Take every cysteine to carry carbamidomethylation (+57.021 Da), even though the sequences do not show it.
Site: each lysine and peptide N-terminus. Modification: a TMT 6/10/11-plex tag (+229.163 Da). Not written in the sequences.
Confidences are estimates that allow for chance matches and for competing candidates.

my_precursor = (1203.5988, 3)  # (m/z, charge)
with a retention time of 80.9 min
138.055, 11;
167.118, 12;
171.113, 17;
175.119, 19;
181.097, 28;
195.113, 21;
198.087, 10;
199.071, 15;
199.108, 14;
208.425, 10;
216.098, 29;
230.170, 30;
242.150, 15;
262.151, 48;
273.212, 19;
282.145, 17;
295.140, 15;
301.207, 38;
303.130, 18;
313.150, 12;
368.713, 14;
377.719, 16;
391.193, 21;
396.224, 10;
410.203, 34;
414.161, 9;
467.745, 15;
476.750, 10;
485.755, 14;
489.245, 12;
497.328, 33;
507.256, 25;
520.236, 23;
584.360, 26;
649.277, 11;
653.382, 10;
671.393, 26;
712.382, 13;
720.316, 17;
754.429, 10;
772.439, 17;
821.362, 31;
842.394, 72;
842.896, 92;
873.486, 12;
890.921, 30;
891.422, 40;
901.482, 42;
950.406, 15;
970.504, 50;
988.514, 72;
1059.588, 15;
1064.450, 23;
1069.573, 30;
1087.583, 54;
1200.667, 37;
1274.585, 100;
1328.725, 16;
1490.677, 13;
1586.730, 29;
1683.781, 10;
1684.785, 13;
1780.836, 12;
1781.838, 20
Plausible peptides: {"APVSSTESVIQSNTPTPPPSQPLNETAEEESR": "almost certain, 99%"}
Mods: only the fixed ones
Monoisotopic mass: 3607.7692 Da
Error: +1.5 ppm
Share of listed intensity explained: 90%
Peak identities:
138.055, 11 unassigned;
167.118, 12 int PP-CO;
171.113, 17 int TP-CO;
175.119, 19 y_1;
181.097, 28 int TP-H2O;
195.113, 21 int PP;
198.087, 10 int QS-H2O;
199.071, 15 unassigned;
199.108, 14 int TP;
208.425, 10 unassigned;
216.098, 29 int QS;
230.170, 30 intact tag;
242.150, 15 int IQ;
262.151, 48 y_2;
273.212, 19 a_1;
282.145, 17 int PPS;
295.140, 15 int NTP-H2O;
301.207, 38 b_1;
303.130, 18 int SNT;
313.150, 12 int NTP;
368.713, 14 unassigned;
377.719, 16 unassigned;
391.193, 21 y_3;
396.224, 10 unassigned;
410.203, 34 int PPSQ;
414.161, 9 unassigned;
467.745, 15 unassigned;
476.750, 10 unassigned;
485.755, 14 unassigned;
489.245, 12 unassigned;
497.328, 33 b_3;
507.256, 25 int PPPSQ;
520.236, 23 y_4;
584.360, 26 b_4;
649.277, 11 y_5;
653.382, 10 b_5-H2O;
671.393, 26 b_5;
712.382, 13 unassigned;
720.316, 17 y_6;
754.429, 10 b_6-H2O;
772.439, 17 b_6;
821.362, 31 y_7;
842.394, 72 y_15^2;
842.896, 92 y_15^2 isotope;
873.486, 12 a_7;
890.921, 30 y_16^2;
891.422, 40 y_16^2 isotope;
901.482, 42 b_7;
950.406, 15 y_8;
970.504, 50 b_8-H2O;
988.514, 72 b_8;
1059.588, 15 a_9;
1064.450, 23 y_9;
1069.573, 30 b_9-H2O;
1087.583, 54 b_9;
1200.667, 37 b_10;
1274.585, 100 y_11;
1328.725, 16 b_11;
1490.677, 13 unassigned;
1586.730, 29 y_14;
1683.781, 10 y_15;
1684.785, 13 y_15 isotope;
1780.836, 12 y_16;
1781.838, 20 y_16 isotope

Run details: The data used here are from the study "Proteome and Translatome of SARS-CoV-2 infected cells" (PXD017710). Biological source: Homo sapiens. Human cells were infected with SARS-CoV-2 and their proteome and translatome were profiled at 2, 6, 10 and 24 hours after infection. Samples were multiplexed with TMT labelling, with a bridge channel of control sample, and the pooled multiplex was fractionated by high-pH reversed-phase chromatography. Digestion: trypsin. Fragmentation by HCD; spectra measured on Q Exactive HF.